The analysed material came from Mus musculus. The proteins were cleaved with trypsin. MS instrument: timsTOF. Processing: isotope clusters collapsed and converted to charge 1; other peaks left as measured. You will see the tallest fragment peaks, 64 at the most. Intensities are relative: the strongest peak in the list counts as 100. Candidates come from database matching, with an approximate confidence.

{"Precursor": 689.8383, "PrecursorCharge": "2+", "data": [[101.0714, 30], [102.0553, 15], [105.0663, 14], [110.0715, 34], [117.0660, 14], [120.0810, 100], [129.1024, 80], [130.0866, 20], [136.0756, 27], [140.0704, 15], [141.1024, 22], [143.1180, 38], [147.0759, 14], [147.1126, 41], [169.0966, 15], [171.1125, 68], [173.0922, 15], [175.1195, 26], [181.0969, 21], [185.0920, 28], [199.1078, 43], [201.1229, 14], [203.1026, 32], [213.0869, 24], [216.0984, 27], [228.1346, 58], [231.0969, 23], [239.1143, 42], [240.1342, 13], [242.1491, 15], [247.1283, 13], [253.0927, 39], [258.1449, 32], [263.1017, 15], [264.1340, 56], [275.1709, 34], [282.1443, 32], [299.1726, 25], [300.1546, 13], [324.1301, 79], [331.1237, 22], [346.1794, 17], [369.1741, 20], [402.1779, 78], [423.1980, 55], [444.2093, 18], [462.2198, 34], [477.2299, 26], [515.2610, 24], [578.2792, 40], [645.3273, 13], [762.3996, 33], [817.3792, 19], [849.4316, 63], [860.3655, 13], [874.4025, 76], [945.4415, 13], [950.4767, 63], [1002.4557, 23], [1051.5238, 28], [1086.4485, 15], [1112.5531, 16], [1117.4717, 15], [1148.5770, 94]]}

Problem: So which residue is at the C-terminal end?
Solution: Residue: lysine (K).

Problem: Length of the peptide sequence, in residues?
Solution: 13 amino acid residues.

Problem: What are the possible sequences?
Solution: ETPTTSAITSDQK
Assignment confidence: 0.99

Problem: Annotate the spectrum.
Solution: y11+ at 1148.5770; y1-H2O+ at 129.1024; y8+ at 849.4316; y9+ at 950.4767; y1+ at 147.1126; y5+ at 578.2792; y2+ at 275.1709; y7+ at 762.3996; a2+ at 203.1026; y2-NH3+ at 258.1449; immonium Q at 101.0714; y10+ at 1051.5238; y4+ at 477.2299; b2-H2O+ at 213.0869; b2+ at 231.0969; internal SDQ at 331.1237; y1-NH3+ at 130.0866; a1+ at 102.0553; a3+ at 300.1546

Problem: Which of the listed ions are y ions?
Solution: y1, y2, y4, y5, y7, y8, y9, y10 and y11.

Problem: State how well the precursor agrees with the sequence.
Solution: By calculation the m/z is 689.8385, which means an error of -0.2 ppm.

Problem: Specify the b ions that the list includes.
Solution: b2.